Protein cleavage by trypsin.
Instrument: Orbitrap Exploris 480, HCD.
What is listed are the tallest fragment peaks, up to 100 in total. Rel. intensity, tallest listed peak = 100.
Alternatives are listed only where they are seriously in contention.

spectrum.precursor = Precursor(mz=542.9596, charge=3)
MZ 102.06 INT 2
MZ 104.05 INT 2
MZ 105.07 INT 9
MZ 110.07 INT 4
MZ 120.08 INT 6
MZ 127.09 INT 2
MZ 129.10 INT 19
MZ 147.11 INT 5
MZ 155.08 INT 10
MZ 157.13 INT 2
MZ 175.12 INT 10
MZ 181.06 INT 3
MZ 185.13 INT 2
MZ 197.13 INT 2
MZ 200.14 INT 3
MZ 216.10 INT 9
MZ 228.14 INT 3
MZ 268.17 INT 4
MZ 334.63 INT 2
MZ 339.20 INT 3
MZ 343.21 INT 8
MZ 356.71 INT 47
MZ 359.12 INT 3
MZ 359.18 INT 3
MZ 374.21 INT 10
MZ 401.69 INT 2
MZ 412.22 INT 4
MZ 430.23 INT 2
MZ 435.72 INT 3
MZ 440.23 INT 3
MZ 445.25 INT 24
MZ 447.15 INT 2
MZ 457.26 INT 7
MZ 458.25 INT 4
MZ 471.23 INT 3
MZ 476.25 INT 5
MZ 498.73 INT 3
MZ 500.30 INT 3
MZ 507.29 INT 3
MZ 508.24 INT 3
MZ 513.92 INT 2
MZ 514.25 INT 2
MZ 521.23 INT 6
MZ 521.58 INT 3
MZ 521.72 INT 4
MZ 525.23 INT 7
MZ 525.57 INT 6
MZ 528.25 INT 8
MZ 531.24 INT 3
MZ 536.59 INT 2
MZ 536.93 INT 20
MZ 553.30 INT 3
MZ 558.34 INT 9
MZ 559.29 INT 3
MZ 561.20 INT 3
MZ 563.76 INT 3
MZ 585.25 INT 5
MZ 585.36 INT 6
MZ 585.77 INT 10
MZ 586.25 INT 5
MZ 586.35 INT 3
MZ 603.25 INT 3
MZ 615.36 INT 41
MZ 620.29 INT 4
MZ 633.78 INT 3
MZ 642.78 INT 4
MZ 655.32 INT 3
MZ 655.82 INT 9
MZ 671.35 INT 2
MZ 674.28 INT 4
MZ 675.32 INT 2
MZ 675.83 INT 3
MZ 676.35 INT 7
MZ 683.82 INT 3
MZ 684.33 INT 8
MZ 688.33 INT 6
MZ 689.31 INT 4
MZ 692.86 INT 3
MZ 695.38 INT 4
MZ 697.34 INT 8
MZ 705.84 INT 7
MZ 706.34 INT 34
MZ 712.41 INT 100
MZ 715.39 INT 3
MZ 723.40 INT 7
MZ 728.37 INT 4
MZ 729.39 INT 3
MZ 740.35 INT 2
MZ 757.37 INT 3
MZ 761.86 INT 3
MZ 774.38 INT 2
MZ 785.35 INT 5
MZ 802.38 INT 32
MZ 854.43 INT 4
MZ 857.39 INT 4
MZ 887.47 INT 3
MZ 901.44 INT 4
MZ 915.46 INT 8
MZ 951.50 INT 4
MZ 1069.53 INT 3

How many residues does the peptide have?
15 residues in total.

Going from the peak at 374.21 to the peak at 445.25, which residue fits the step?
The residue mass of alanine (A) is 71.04, which matches the gap of 71.04.

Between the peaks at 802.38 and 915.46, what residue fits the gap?
They sit 113.08 apart, and that matches leucine or isoleucine (L/I) (residue mass 113.08).

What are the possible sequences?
{"IKAMDENLPGLAAQR": "very strong"}

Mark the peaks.
imm E (102.06) | imm M (104.05) | internal PG-CO (127.09) | internal PG (155.08) | internal LA-CO (157.13) | y1 (175.12) | internal LA (185.13) | internal KA (200.14) | internal NL (228.14) | internal LPG (268.17) | internal PGLA (339.20) | y7²⁺ (356.71) | internal DEN (359.12) | y3 (374.21) | b7²⁺ (401.69) | y4 (445.25) | internal AMDE (447.15) | y5 (558.34) | b5 (559.29) | y6 (615.36) | b6 (688.33) | y7-NH3 (695.38) | y7 (712.41) | a7 (774.38) | b7-NH3 (785.35) | b7 (802.38) | b8 (915.46) | b10 (1069.53)